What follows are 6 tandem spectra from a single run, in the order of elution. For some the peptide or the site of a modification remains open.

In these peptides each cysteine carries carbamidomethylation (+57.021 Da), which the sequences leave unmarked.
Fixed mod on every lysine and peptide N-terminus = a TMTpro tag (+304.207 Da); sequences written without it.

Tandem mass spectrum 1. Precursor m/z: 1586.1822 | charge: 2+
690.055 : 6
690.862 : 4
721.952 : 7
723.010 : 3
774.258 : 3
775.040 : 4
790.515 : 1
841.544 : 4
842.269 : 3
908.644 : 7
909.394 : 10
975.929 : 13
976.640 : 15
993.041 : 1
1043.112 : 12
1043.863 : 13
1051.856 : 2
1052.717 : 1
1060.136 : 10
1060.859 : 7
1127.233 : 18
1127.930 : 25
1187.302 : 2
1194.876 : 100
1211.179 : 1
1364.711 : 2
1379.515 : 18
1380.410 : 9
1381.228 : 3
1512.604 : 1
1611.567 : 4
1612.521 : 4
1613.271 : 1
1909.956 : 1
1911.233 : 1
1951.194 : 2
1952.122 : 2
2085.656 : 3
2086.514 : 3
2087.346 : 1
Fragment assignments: no assignments
Leading candidate: unassigned

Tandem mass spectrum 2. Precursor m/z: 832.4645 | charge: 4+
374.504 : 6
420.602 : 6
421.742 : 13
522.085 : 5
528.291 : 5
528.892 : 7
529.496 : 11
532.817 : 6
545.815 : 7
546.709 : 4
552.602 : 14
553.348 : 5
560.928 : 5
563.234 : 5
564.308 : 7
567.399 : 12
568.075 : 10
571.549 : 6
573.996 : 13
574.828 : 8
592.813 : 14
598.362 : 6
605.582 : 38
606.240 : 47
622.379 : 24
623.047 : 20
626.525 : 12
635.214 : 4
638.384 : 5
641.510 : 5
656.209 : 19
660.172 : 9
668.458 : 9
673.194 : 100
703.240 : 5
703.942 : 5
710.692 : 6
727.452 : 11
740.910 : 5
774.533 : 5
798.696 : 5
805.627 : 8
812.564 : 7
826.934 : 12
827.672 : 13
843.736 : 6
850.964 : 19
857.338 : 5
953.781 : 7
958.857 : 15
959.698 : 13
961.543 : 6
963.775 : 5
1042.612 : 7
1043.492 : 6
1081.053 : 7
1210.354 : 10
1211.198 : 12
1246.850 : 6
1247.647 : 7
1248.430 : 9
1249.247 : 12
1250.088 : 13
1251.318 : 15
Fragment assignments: no assignments
Leading candidate: not identified

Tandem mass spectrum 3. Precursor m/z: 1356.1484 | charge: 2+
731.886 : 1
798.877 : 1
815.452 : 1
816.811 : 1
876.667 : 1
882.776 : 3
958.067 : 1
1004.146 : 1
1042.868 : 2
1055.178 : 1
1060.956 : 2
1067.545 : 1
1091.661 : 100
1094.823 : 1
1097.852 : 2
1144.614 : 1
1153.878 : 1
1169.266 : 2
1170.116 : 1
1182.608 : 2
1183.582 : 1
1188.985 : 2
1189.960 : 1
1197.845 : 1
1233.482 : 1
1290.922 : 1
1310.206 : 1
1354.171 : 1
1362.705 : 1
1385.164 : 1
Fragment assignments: no assignments
Leading candidate: no peptide assigned

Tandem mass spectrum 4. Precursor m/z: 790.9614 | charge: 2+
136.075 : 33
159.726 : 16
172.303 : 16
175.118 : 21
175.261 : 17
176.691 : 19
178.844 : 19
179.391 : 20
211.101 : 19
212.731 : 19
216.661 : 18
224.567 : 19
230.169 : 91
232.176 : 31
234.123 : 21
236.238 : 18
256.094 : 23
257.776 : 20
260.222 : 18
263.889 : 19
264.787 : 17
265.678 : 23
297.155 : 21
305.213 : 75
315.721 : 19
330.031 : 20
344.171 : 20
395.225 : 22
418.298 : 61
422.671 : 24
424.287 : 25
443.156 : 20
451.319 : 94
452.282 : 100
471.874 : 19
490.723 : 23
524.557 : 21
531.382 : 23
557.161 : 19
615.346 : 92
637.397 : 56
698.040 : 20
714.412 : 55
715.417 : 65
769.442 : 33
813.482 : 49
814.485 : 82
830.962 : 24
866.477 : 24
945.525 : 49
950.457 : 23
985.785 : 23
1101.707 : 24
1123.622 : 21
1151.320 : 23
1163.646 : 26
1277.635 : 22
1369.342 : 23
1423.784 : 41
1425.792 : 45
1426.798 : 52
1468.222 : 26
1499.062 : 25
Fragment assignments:
* 452.28 = b1
* 451.32 = y1
* 615.35 = b2
* 305.21 = intact tag
* 637.40 = y2
* 714.41 = b3
* 813.48 = b4
* 136.08 = imm Y
* 424.29 = a1
Leading candidate: FYVVMWK [very likely, 85%]
Intensity explained: 28%
Stretches of unproven order: none

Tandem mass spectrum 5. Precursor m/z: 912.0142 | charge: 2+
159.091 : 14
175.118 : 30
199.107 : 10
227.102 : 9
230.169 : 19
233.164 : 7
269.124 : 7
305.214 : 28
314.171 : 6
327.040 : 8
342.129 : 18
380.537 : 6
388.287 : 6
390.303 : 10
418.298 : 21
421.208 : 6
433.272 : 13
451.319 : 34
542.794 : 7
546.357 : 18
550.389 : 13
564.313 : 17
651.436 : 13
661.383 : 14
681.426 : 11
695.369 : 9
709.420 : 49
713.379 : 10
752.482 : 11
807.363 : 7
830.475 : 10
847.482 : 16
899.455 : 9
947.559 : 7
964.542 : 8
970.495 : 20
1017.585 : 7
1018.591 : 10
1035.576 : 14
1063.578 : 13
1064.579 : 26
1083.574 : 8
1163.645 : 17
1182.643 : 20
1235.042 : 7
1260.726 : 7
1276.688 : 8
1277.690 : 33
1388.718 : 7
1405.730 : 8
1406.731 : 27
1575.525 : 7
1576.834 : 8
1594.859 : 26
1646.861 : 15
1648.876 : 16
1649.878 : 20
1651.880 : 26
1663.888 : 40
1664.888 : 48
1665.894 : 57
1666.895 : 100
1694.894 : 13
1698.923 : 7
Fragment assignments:
* 175.12 = y1
* 305.21 = intact tag
* 418.30 = b1
* 564.31 = y4
* 847.48 = b5
* 661.38 = b3
* 1063.58 = y9
* 390.30 = a1
* 1276.69 = y11
* 1405.73 = y12
* 1017.59 = b7
Leading candidate: LENVSVALEFLER [very likely, 90%]
Intensity explained: 16%
Source protein: Filamin-C (FLNC, Q14315)
Taxon: Homo sapiens
Stretches of unproven order: V6-A7, L8-E9, F10-E12

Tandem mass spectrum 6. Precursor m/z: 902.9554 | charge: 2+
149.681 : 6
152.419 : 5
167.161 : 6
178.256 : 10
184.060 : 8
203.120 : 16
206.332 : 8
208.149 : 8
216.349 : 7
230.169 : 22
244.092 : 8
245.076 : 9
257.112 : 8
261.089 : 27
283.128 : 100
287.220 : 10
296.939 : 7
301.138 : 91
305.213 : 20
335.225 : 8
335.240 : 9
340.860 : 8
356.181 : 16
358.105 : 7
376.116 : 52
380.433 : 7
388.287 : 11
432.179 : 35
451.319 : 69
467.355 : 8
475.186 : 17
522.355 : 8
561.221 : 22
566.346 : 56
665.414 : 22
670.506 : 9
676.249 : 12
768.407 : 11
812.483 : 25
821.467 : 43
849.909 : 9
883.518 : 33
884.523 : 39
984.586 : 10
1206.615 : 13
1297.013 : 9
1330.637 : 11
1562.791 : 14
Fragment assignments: no assignments
Leading candidate: unknown

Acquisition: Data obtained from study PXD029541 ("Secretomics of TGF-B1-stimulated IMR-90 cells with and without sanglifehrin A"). Species of origin: Homo sapiens. Conditioned medium (secretome) of IMR-90 fibroblasts; trypsin digestion, TMT labelling, pooling and fractionation; LC-MS/MS on an Orbitrap Fusion Lumos. Conditions of this sample: strain: IMR-90; material: lung fibroblast culture supernatant (secretome); method: TMT multiplexed, Orbitrap Fusion Lumos; extract: tryptic peptides. The digest was prepared with trypsin.